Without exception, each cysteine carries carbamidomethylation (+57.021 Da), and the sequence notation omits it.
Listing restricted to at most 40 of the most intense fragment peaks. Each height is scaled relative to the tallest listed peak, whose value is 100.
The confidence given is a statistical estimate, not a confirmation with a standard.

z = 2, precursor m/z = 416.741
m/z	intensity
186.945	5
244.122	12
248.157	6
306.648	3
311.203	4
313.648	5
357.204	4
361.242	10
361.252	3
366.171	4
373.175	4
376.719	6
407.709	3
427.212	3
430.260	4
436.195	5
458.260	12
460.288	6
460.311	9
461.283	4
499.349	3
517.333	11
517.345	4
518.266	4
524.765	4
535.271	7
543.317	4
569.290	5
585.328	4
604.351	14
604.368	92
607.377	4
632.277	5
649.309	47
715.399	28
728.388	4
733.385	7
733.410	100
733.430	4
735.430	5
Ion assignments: 248.16 y2, 361.24 y3, 460.31 y4, 517.33 y5, 604.37 y6, 733.41 y7, 373.18 b4, 585.33 b6, 715.40 y7-H2O
Leading candidate: VESGVLTK (confidence 99%)
Mods: none; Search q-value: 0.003; Measured neutral mass: 831.467 Da; Order not shown by the fragments: T7-K8

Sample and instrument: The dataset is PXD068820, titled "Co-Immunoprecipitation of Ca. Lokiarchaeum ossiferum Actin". The material is from Candidatus Lokiarchaeum ossiferum. Mild formaldehyde crosslinking, detergent lysis, anti-Lokiactin or IgG magnetic-bead IP; on-bead LysC/trypsin digestion, C18 StageTips; nanoLC (Aurora C18, 60 min gradient) on timsTOF HT in DDA-PASEF mode; FragPipe label-free quantification. Sample conditions: material: formaldehyde-crosslinked cell lysate; treatment: anti-Lokiactin antibody pull-down; extract: immunoprecipitation, on-bead digest. Protease used: trypsin. The experiment used timsTOF HT as its mass spectrometer.